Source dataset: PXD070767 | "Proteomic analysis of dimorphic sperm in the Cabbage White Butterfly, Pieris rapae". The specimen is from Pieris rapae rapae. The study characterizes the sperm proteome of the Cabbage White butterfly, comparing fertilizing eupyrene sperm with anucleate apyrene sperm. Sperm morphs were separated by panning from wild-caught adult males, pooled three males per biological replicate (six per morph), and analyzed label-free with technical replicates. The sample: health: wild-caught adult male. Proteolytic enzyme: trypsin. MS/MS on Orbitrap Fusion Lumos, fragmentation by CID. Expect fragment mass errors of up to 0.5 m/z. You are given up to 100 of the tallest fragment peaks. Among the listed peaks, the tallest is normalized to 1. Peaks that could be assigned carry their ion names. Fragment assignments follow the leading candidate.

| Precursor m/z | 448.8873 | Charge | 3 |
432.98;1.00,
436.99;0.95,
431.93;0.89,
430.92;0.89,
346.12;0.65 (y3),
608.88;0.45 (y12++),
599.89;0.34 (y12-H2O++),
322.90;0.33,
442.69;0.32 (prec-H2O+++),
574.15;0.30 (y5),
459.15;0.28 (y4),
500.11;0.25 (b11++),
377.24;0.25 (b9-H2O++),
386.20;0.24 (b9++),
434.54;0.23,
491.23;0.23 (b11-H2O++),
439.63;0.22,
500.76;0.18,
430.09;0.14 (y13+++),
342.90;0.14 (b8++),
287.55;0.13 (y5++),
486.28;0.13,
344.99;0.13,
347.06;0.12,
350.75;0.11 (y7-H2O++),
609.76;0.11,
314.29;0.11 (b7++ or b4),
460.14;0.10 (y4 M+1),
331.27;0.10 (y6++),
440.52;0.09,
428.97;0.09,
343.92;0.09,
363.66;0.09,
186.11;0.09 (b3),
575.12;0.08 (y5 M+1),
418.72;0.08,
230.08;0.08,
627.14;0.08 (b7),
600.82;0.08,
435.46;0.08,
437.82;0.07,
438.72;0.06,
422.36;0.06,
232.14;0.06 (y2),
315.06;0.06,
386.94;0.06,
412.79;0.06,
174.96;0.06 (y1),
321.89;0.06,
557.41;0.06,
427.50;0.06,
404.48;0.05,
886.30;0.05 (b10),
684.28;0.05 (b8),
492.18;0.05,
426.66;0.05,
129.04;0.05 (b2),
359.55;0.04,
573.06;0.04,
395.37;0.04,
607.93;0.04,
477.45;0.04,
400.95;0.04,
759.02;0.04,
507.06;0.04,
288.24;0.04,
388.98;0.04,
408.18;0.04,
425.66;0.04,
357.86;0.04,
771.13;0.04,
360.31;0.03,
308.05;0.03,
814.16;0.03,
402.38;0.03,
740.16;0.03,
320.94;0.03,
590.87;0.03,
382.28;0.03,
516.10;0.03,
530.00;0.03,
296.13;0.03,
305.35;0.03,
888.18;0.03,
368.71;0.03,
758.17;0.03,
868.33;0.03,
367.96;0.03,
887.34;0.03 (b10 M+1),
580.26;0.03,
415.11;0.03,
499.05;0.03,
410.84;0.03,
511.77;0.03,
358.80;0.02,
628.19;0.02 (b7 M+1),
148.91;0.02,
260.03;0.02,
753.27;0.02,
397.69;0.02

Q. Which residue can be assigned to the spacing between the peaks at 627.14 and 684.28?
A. Gap of 57.14 observed, consistent with residue mass 57.02 for glycine (G).

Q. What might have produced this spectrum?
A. GAGKPTDGSDINGR
Confidence: 0.99
Runners-up: none in contention

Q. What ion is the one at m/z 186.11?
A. m/z 186.11 represents b3, namely the first 3 residues (GAG), charge 1+.

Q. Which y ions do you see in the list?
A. y1, y2, y3, y4, y5, y6, y12 and y13.